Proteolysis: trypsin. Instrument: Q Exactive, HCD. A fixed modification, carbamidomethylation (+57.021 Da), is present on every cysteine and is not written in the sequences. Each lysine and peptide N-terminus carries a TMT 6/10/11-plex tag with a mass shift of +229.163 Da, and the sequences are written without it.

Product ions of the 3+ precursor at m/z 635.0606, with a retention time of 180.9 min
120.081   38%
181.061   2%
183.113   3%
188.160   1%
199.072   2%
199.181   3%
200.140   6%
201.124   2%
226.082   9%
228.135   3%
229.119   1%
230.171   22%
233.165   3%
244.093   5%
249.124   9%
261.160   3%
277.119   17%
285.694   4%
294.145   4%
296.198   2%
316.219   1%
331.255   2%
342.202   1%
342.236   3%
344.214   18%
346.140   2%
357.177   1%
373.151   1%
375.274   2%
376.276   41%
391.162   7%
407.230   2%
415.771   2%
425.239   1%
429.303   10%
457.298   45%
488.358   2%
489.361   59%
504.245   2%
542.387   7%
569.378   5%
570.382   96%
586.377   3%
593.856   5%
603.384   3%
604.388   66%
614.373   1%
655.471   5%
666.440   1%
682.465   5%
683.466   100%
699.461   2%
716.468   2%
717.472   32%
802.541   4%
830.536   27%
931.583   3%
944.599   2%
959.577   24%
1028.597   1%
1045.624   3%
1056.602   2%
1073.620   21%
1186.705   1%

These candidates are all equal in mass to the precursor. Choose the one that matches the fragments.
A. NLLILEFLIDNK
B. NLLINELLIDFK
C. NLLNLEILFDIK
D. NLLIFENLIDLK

Selected: D, NLLIFENLIDLK. Count of matched b and y ions: 5 for A, 5 for B, 6 for C and 13 for D.

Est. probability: 99%
Assignments:
376.276 → y1
489.361 → y2
604.388 → y3
717.472 → y4
944.599 → y6
344.214 → b1
457.298 → b2
570.382 → b3
683.466 → b4
830.536 → b5
959.577 → b6
1073.620 → b7
1186.705 → b8
586.377 → y3-H2O
699.461 → y4-H2O
666.440 → b4-NH3
1056.602 → b7-NH3
316.219 → a1
429.303 → a2
542.387 → a3
655.471 → a4
802.541 → a5
931.583 → a6
1045.624 → a7
200.140 → internal-NL-CO
201.124 → internal-ID-CO
226.082 → internal-EN-H2O
228.135 → internal-NL
229.119 → internal-ID
233.165 → internal-IF-CO
244.093 → internal-EN
249.124 → internal-FE-CO
261.160 → internal-IF
277.119 → internal-FE
342.202 → internal-LID
357.177 → internal-ENL
373.151 → internal-FEN-H2O
391.162 → internal-FEN
504.245 → internal-IFEN
120.081 → imm. F
230.171 → intact tag